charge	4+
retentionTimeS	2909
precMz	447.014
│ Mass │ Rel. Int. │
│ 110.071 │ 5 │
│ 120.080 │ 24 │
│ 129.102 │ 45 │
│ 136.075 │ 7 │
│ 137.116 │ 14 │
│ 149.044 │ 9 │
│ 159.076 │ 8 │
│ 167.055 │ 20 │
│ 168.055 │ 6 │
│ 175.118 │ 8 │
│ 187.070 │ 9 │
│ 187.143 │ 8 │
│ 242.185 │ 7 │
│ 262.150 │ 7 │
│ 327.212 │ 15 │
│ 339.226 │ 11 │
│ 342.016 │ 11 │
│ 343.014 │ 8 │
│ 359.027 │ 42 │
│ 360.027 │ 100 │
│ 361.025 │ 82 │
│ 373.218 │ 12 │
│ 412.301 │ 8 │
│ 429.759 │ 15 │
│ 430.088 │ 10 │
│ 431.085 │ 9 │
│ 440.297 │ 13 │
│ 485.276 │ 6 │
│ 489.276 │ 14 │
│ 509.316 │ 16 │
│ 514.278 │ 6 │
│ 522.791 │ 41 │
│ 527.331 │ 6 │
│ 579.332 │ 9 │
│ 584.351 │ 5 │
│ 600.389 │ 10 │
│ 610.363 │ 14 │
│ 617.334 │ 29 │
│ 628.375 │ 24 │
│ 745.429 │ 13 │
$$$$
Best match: RLGLSTLGELKQNLSR (near certain)
Mods: none
Cleavages seen: 11 of 15
From protein: Tumor protein D54 (TPD52L2, O43399)
Location: 80-95
Residues whose order the peaks leave open: R1-G3, G8-E9, N13-L14
Fragment annotation: 175.118 y1 | 262.150 y2 | 327.212 b3 | 373.218 y6++ | 412.301 a4 | 429.759 y7++ | 440.297 b4 | 485.276 y8-H2O++ | 489.276 y4 | 509.316 b5-H2O | 514.278 y9-NH3++ | 522.791 y9++ | 527.331 b5 | 579.332 y10++ | 610.363 b6-H2O | 617.334 y5 | 628.375 b6 | 745.429 y6

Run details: The biological material was derived from Homo sapiens. Cleaved with trypsin. MS/MS fragmentation: HCD.